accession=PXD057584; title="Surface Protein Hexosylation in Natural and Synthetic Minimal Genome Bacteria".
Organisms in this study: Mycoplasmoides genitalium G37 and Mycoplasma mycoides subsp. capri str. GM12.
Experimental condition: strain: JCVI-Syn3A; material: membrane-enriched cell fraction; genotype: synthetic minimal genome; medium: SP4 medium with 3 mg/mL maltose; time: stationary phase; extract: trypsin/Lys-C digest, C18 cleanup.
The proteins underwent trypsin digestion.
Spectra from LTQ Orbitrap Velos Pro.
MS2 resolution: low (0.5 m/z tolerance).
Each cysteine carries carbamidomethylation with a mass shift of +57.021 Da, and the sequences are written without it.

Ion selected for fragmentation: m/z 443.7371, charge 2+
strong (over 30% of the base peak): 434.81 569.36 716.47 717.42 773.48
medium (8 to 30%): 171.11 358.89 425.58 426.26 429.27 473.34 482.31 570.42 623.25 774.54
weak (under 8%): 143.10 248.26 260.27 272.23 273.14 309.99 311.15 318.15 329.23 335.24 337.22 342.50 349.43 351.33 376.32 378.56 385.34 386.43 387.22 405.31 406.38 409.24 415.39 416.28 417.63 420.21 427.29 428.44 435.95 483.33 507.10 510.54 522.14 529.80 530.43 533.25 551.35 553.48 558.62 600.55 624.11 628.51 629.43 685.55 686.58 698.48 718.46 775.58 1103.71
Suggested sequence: LGFSFSTK (99%)
Molecular formula: C42H63N9O12
Calculated monoisotopic mass: 885.4596 Da
Mass error: +0.0 ppm
Marked peaks:
y2+ +TK	248.26
y3+ +S	335.24
y4+ +F	482.31
y5+ +S	569.36
y6+ +F	716.47
y6++	358.89
y7+ +G	773.48
b2+ +LG	171.11
b4+ +FS	405.31
a2+	143.10
parent-H2O++	434.81
y4+ M+1	483.33
y5+ M+1	570.42
y6+ M+1	717.42
y7+ M+1	774.54